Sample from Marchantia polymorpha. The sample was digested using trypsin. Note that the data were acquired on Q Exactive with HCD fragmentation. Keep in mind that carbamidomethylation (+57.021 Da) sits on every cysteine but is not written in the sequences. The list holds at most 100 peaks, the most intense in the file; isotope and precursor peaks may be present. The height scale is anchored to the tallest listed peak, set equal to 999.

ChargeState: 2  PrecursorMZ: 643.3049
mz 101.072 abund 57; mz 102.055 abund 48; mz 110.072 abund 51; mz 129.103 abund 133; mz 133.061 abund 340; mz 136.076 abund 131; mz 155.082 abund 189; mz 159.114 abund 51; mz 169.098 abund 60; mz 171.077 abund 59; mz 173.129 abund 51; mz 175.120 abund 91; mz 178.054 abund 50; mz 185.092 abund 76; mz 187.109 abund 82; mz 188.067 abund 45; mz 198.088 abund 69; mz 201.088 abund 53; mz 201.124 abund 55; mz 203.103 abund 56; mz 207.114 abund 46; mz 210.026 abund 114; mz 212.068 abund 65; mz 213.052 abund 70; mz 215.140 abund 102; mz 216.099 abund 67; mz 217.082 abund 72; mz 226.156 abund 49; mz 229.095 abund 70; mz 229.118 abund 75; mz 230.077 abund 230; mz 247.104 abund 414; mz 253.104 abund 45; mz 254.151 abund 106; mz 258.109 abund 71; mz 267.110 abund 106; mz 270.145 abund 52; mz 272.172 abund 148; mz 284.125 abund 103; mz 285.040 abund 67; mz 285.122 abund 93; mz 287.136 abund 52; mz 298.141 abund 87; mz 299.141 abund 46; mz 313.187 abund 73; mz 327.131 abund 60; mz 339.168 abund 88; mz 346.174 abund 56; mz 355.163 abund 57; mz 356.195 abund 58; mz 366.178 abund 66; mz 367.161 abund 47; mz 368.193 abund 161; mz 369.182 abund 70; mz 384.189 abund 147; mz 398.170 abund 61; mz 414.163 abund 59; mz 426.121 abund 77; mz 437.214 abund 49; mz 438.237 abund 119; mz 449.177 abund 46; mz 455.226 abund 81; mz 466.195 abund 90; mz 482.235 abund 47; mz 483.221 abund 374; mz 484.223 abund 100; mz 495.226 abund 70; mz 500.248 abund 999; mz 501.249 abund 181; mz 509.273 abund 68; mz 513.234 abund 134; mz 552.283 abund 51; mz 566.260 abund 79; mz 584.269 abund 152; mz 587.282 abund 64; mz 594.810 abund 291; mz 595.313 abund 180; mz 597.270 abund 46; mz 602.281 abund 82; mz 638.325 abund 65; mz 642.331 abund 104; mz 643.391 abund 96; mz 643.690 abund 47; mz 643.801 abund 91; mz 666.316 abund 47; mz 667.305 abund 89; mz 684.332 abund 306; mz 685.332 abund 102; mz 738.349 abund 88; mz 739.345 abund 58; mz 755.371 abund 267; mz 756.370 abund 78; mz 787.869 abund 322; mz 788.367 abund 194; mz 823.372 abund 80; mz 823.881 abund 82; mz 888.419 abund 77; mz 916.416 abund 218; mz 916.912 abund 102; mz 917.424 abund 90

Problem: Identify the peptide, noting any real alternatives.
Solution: {"GGTSVEAPSPGVNN": "near certain"}

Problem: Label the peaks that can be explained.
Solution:
- 102.055: imm. E
- 133.061: y_1+
- 198.088: b_3-H2O+
- 216.099: b_3+
- 229.095: y_2-H2O+
- 230.077: y_2-NH3+
- 247.104: y_2+
- 254.151: int(PGV)
- 285.122: b_4-H2O+
- 298.141: int(EAP)
- 339.168: int(PSPG)
- 346.174: y_3+
- 368.193: int(PGVN)
- 384.189: b_5-H2O+
- 438.237: int(PSPGV)
- 483.221: y_5-NH3+
- 484.223: y_5-NH3+ isotope
- 500.248: y_5+
- 501.249: y_5+ isotope
- 513.234: b_6-H2O+
- 552.283: int(PSPGVN)
- 584.269: b_7-H2O+
- 587.282: y_6+
- 602.281: b_7+
- 666.316: y_7-H2O+
- 667.305: y_7-NH3+
- 684.332: y_7+
- 685.332: y_7+ isotope
- 738.349: y_8-NH3+
- 755.371: y_8+
- 756.370: y_8+ isotope

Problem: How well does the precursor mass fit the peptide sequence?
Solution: The calculated m/z is 643.3046, so the error is +0.5 ppm.

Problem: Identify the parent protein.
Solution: AAA+ ATPase domain-containing protein (AXG93_146s1020, A0A176W7G6), residues 2 to 15.

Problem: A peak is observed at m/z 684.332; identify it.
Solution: Ion y_7+ is the peak at m/z 684.332: the last 7 residues (PSPGVNN), charge 1+.

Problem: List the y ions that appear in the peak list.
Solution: y1, y2, y3, y5, y6, y7 and y8.